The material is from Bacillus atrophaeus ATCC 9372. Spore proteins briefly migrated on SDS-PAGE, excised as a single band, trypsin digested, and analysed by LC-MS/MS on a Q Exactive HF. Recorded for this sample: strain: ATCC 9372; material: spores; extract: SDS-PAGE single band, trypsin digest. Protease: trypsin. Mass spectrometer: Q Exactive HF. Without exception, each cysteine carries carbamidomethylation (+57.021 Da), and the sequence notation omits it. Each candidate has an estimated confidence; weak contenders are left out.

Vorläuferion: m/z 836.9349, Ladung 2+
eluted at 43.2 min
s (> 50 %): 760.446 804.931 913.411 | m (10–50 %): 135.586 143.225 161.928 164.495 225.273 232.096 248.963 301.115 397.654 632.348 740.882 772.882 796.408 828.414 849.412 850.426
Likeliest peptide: RPGSM[Oxidation]GPVDPNRVFK
Confidence: 0.60
Annotated peaks: y6 at 760.45, b9 at 913.41, precursor-CH4SO++ at 804.93, precursor-NH3++ at 828.41